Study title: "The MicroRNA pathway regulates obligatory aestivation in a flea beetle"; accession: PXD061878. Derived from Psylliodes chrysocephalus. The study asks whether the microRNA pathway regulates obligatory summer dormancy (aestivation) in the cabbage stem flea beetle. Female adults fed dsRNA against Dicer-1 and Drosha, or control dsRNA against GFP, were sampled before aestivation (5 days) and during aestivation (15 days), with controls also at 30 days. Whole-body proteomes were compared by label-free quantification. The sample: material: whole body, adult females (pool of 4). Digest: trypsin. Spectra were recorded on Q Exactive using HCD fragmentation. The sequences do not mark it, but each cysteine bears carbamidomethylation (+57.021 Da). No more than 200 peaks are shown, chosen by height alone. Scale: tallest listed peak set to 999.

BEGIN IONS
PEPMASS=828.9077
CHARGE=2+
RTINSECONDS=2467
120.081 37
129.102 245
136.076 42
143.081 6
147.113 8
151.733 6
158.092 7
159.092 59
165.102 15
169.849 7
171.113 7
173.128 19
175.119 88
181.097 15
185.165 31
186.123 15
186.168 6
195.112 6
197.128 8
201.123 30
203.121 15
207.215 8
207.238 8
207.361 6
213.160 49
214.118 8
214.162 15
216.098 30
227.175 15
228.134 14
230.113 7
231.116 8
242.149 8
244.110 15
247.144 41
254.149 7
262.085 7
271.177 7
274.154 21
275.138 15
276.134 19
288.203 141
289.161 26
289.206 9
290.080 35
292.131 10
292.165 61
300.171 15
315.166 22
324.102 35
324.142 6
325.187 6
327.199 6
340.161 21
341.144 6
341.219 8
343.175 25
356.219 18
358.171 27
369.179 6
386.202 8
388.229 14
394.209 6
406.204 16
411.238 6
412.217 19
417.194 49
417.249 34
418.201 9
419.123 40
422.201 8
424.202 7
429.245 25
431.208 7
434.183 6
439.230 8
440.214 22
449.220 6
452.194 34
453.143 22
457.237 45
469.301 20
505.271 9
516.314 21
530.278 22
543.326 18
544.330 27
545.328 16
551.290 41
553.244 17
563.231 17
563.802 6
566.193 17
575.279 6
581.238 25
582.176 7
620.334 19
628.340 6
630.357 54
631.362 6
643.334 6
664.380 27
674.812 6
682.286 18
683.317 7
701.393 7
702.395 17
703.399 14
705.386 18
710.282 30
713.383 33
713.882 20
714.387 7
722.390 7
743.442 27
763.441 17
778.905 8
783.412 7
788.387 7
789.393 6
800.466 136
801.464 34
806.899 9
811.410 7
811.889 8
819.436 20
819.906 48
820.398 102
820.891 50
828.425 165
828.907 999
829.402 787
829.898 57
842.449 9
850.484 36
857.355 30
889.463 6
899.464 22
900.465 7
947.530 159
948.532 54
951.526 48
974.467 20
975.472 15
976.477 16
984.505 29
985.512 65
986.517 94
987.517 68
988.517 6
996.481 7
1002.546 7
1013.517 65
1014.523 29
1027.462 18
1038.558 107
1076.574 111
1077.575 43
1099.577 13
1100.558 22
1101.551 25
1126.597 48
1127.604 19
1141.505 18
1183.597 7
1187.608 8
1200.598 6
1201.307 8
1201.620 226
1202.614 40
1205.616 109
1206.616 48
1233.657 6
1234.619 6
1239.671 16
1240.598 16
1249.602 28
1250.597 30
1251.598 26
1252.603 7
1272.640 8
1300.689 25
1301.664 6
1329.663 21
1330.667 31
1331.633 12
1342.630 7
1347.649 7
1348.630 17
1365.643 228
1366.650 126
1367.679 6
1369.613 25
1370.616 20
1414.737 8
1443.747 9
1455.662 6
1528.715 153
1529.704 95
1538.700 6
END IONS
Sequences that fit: {"KYCEEFGLNVEIR": 0.99}
Modifications: only the fixed ones; Precursor error: +1.9 ppm; Matched intensity: 57%; Bond coverage: 12 of 12; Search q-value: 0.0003; Taxon: Psylliodes chrysocephalus; Measured neutral mass: 1655.801 Da; Stretches of unproven order: none
Annotation:
m/z 175.119: y1
m/z 288.203: y2
m/z 417.249: y3
m/z 516.314: y4
m/z 630.357: y5
m/z 743.442: y6
m/z 800.466: y7
m/z 947.530: y8
m/z 1076.574: y9
m/z 1205.616: y10
m/z 1365.643: y11
m/z 1528.715: y12
m/z 292.165: b2
m/z 452.194: b3
m/z 581.238: b4
m/z 710.282: b5
m/z 857.355: b6
m/z 1027.462: b8
m/z 1141.505: b9
m/z 1369.613: b11
m/z 158.092: y1-NH3
m/z 271.177: y2-NH3
m/z 530.278: y9-NH3++
m/z 1187.608: y10-H2O
m/z 1347.649: y11-H2O
m/z 1348.630: y11-NH3
m/z 674.812: y11-NH3++
m/z 274.154: b2-H2O
m/z 275.138: b2-NH3
m/z 434.183: b3-H2O
m/z 563.231: b4-H2O
m/z 424.202: a3
m/z 553.244: a4
m/z 682.286: a5
m/z 819.906: p-H2O++
m/z 820.398: p-NH3++
m/z 828.907: p++
m/z 171.113: internal-GL
m/z 186.123: internal-NV-CO
m/z 214.118: internal-NV
m/z 228.134: internal-LN
m/z 262.085: internal-CE-CO
m/z 290.080: internal-CE
m/z 324.102: internal-YC
m/z 419.123: internal-CEE
m/z 453.143: internal-YCE
m/z 566.193: internal-CEEF
m/z 120.081: Imm-F
m/z 136.076: Imm-Y
m/z 289.206: y2 iso1
m/z 631.362: y5 iso1
m/z 801.464: y7 iso1
m/z 829.402: p++ iso1
m/z 829.898: p++ iso2
m/z 948.532: y8 iso1
m/z 1077.575: y9 iso1
m/z 1206.616: y10 iso1
m/z 1366.650: y11 iso1
m/z 1370.616: b11 iso1